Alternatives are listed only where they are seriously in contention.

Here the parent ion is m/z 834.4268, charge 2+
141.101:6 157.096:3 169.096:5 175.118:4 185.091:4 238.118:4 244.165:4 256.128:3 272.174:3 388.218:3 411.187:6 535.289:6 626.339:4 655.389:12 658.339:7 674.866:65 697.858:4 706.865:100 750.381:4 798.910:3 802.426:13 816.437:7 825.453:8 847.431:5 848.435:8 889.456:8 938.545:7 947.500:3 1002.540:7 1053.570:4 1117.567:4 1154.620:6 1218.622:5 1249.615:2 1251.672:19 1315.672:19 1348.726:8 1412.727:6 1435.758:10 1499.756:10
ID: APSPPTDLSM(+15.99)PQALAR
How sure: 99%
Modifications: oxidation on M10; Chemical formula: C71H118N20O24S; Calculated mass: 1666.8349 Da; Precursor mass error: +2.5 ppm; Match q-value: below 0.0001; Protein's organism: Toxoplasma gondii; Observed mass: 1666.839 Da; Order not shown by the fragments: P11-A15
Fragment ions:
141.101 6 a2+
157.096 3 internal PS-CO
169.096 5 b2+
175.118 4 y1+
185.091 4 internal PS
238.118 4 b3-H2O+
244.165 4 n/a
256.128 3 b3+
272.174 3 n/a
388.218 3 n/a
411.187 6 internal PPTD
535.289 6 n/a
626.339 4 y12-CH4SO++
655.389 12 y6+
658.339 7 y12++
674.866 65 y13-CH4SO++
697.858 4 y13-H2O++
706.865 100 y13++
750.381 4 y14++
798.910 3 y15++
802.426 13 y7+
816.437 7 n/a
825.453 8 n/a
847.431 5 n/a
848.435 8 n/a
889.456 8 y8+
938.545 7 y9-CH4SO+
947.500 3 n/a
1002.540 7 y9+
1053.570 4 y10-CH4SO+
1117.567 4 y10+
1154.620 6 y11-CH4SO+
1218.622 5 y11+
1249.615 2 n/a
1251.672 19 y12-CH4SO+
1315.672 19 y12+
1348.726 8 y13-CH4SO+
1412.727 6 y13+
1435.758 10 y14-CH4SO+
1499.756 10 y14+

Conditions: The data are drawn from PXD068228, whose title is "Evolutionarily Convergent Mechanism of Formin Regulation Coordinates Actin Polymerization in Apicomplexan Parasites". Sample organism: Toxoplasma gondii ME49. The sample: strain: ME49; extract: in-gel tryptic digest. The protease used was trypsin. Note that the instrument was Orbitrap Eclipse.